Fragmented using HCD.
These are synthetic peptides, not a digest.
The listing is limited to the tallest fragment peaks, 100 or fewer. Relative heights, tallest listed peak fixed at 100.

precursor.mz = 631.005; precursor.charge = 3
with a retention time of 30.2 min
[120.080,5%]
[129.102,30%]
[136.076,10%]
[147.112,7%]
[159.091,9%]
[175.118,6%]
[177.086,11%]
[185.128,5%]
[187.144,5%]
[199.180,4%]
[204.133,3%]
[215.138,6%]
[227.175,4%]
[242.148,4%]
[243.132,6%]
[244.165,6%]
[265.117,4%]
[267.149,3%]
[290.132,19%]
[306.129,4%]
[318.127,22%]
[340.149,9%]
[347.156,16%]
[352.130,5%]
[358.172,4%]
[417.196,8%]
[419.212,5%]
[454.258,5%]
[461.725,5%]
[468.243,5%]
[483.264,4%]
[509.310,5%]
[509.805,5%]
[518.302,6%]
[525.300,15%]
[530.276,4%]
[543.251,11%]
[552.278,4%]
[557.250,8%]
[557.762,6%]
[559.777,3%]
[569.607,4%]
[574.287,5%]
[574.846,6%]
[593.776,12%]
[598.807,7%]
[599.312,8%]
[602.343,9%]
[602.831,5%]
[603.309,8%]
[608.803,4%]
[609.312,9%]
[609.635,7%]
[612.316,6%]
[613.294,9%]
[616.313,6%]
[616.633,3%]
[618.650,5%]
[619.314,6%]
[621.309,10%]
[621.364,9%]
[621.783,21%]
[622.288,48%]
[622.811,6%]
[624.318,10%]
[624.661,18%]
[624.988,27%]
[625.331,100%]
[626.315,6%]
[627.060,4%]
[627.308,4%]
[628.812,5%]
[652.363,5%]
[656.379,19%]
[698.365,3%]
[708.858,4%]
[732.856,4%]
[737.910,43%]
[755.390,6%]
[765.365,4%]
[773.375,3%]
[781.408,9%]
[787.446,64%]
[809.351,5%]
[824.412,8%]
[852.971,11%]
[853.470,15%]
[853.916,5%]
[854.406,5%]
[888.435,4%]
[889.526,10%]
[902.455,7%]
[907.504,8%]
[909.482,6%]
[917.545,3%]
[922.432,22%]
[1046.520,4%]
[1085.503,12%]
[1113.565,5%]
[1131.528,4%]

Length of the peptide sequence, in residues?
Number of residues: 15.

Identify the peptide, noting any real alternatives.
WMVYYLKPSSPKHVR (prob. 99%)

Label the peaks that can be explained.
{"y1": 175.12, "y8": 907.50, "y8++": 454.26, "y9++": 518.30, "y10++": 574.85, "y11++": 656.38, "y12++": 737.91, "y13++": 787.45, "y13+++": 525.30, "y14++": 852.97, "b2": 318.13, "b3": 417.20, "b10-H2O++": 619.31, "a2": 290.13, "precursor-NH3+++": 625.33, "imm Y": 136.08, "imm W": 159.09, "y14++ iso1": 853.47}